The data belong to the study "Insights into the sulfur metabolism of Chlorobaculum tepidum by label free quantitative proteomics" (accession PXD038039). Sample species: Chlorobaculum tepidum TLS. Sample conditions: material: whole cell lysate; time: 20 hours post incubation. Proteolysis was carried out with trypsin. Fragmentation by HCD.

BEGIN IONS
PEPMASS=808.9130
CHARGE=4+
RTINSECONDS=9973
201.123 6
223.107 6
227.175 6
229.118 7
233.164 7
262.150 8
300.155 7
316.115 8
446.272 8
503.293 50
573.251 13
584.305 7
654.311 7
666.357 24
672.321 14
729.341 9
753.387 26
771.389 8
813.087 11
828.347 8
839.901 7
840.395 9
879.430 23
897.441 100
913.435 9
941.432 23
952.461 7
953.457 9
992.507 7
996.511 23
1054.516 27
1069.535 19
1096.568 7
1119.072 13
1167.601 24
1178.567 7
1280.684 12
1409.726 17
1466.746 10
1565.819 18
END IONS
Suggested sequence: TGTTDNTHIIILEGVKEGEEVVSGSYGAISR (prob. 0.99)
Monoisotopic mass: 3231.6259 Da; Error: -0.9 ppm; Share of listed intensity explained: 79%; Protein match: Membrane fusion efflux protein, putative (CT1348, Q8KCR5); Taxon: Chlorobaculum tepidum; Stretches of unproven order: T1-H8, K16-E20, S23-G24, A28-I29, S30-R31
Peak labels: y2 262.150, y4 446.272, y5 503.293, y6 666.357, y7 753.387, y9 897.441, y10 996.511, b8 828.347, b9 941.432, b10 1054.516, b11 1167.601, b11++ 584.305, b12 1280.684, b13 1409.726, b14 1466.746, b15 1565.819, b20++ 1069.535, b21++ 1119.072, y9-H2O 879.430, a9 913.435, internal IS 201.123, internal II 227.175, internal EV 229.118, internal LEG 300.155, internal EGE 316.115